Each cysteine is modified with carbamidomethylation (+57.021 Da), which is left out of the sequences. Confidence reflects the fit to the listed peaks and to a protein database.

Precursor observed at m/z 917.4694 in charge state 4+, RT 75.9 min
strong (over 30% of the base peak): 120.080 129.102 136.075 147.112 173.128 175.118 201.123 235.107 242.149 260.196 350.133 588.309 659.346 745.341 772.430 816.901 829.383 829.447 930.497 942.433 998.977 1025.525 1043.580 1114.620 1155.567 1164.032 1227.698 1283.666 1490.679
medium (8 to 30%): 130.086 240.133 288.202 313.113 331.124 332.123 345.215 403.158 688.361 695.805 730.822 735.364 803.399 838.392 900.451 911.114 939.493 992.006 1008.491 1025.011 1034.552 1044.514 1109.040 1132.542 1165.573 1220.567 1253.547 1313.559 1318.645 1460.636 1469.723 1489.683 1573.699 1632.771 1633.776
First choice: KMM(+15.99)DEFEVNIHVPAPELQSDIIAITGLAANLDR [about even] / KM(+15.99)MDEFEVNIHVPAPELQSDIIAITGLAANLDR [about even]
Too few site-determining ions to place the modification firmly.
Source protein: Vigilin (HDLBP, Q00341) | Location: 997-1029
What each peak is (top candidate): imm F at 120.080 | y1 at 175.118 | LQ internal at 242.149 | QSD-18 internal at 313.113 | QSD internal at 331.124 | y5 at 588.309 | y6 at 659.346 | b11^2+ at 695.805 | b12^2+ at 745.341 | y7 at 772.430 | b14^2+ at 829.383 | y8 at 829.447 | y9 at 930.497 | b16^2+ at 942.433 | b17^2+ at 998.977 | y10 at 1043.580 | y11 at 1114.620 | b20^2+ at 1164.032 | b21^2+ at 1220.567 | y12 at 1227.698 | b10 at 1253.547 | b12 at 1489.683 | b12 13C at 1490.679

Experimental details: Sample from Homo sapiens. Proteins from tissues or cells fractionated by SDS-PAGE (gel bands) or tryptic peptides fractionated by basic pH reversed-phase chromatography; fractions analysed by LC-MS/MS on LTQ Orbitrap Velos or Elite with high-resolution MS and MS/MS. Recorded for this sample: clinical group: histologically normal; time: fetal; material: testis; extract: basic reversed-phase peptide fractionation; method: basic reversed-phase fractionation, LTQ Orbitrap Elite; fraction: 14. Proteolytic enzyme: trypsin. The experiment used HCD for fragmentation.